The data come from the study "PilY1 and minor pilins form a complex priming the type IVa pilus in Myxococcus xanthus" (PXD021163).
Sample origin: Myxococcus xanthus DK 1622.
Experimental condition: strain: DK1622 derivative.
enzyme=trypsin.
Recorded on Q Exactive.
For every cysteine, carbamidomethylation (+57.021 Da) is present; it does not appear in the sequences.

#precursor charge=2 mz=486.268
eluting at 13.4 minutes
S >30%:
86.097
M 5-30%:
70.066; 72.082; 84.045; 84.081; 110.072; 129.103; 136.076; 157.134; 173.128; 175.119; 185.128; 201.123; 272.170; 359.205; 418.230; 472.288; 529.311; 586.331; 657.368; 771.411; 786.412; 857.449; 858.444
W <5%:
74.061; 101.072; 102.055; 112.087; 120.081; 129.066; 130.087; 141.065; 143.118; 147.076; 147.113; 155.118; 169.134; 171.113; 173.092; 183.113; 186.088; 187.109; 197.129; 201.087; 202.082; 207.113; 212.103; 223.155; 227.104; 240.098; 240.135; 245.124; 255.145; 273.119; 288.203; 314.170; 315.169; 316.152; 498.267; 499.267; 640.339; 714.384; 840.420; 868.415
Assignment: LSGGAGGPSLR
Certainty: confident
Modifications: none
Formula: C40H70N14O14
Monoisotopic mass: 970.5196 Da
Intensity explained: 61%
Backbone bonds with an ion: 9 of 10
From protein: Lipoprotein (MXAN_2215, Q1DA87)
Taxon: Myxococcus xanthus
Precursor neutral mass: 970.521 Da
Stretches of unproven order: P8-S9
Fragment ions:
* 70.066 = immonium P
* 86.097 = immonium L/I
* 101.072 = int. GA-CO
* 112.087 = immonium R-NH3
* 129.066 = int. GA
* 173.128 = a(2)
* 175.119 = y(1)
* 183.113 = b(2)-H2O
* 186.088 = int. GGA
* 201.123 = b(2)
* 202.082 = int. SGG
* 212.103 = int. GGP
* 240.135 = b(3)-H2O
* 273.119 = int. SGGA
* 288.203 = y(2)
* 315.169 = b(4)
* 472.288 = y(4)
* 529.311 = y(5)
* 586.331 = y(6)
* 640.339 = y(7)-NH3
* 657.368 = y(7)
* 714.384 = y(8)
* 771.411 = y(9)
* 858.444 = y(10)